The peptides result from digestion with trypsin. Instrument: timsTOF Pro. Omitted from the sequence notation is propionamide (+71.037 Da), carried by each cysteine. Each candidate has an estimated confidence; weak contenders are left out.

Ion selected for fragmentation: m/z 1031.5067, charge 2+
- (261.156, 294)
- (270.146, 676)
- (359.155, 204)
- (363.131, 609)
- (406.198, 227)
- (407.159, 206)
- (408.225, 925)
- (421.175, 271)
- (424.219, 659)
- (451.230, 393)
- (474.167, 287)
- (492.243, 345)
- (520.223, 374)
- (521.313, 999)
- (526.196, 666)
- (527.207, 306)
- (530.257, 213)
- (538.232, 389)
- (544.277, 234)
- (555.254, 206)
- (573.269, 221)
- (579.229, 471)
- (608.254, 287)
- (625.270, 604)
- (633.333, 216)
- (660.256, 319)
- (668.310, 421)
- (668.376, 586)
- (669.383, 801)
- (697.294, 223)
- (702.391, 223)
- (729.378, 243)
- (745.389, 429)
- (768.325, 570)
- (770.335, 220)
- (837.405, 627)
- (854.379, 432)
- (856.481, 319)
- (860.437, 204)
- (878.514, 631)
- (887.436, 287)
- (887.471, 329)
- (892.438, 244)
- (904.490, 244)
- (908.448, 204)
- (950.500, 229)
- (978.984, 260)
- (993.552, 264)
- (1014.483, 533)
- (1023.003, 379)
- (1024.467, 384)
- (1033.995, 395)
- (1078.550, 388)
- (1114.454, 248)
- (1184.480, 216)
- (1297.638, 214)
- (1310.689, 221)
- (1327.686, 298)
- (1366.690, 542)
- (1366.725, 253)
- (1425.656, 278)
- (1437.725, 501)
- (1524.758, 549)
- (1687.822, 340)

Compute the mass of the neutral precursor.
Taking the proton mass 1.00728 off the m/z and then multiplying by 2 gives 2060.999 Da.

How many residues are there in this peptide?
Residue count: 18.

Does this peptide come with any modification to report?
No reportable modification.

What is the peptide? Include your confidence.
VCTYSAGTDTNPIFLFNK
Match probability: 0.99

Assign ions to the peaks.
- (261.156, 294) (y(2))
- (270.146, 676) (unassigned)
- (359.155, 204) (unassigned)
- (363.131, 609) (unassigned)
- (406.198, 227) (unassigned)
- (407.159, 206) (unassigned)
- (408.225, 925) (y(3))
- (421.175, 271) (unassigned)
- (424.219, 659) (unassigned)
- (451.230, 393) (unassigned)
- (474.167, 287) (unassigned)
- (492.243, 345) (unassigned)
- (520.223, 374) (b(4)-H2O)
- (521.313, 999) (y(4))
- (526.196, 666) (unassigned)
- (527.207, 306) (unassigned)
- (530.257, 213) (unassigned)
- (538.232, 389) (b(4))
- (544.277, 234) (unassigned)
- (555.254, 206) (unassigned)
- (573.269, 221) (unassigned)
- (579.229, 471) (unassigned)
- (608.254, 287) (unassigned)
- (625.270, 604) (b(5))
- (633.333, 216) (unassigned)
- (660.256, 319) (unassigned)
- (668.310, 421) (unassigned)
- (668.376, 586) (y(5))
- (669.383, 801) (unassigned)
- (697.294, 223) (unassigned)
- (702.391, 223) (unassigned)
- (729.378, 243) (unassigned)
- (745.389, 429) (unassigned)
- (768.325, 570) (unassigned)
- (770.335, 220) (unassigned)
- (837.405, 627) (unassigned)
- (854.379, 432) (b(8))
- (856.481, 319) (unassigned)
- (860.437, 204) (unassigned)
- (878.514, 631) (y(7))
- (887.436, 287) (unassigned)
- (887.471, 329) (unassigned)
- (892.438, 244) (unassigned)
- (904.490, 244) (unassigned)
- (908.448, 204) (unassigned)
- (950.500, 229) (unassigned)
- (978.984, 260) (unassigned)
- (993.552, 264) (unassigned)
- (1014.483, 533) (unassigned)
- (1023.003, 379) (precursor-NH3(2+))
- (1024.467, 384) (unassigned)
- (1033.995, 395) (unassigned)
- (1078.550, 388) (unassigned)
- (1114.454, 248) (unassigned)
- (1184.480, 216) (b(11))
- (1297.638, 214) (unassigned)
- (1310.689, 221) (unassigned)
- (1327.686, 298) (unassigned)
- (1366.690, 542) (y(12))
- (1366.725, 253) (unassigned)
- (1425.656, 278) (unassigned)
- (1437.725, 501) (y(13))
- (1524.758, 549) (y(14))
- (1687.822, 340) (y(15))
Probable second peptide in the scan: M[Oxidation]SQYLESMQIGDTIEFR [z=2] - b(3) 363.131, y(3) 451.230, b(4) 526.196, b(6) 768.325, y(7) 837.405, y(9) 1078.550, b(9) 1114.454, y(12) 1425.656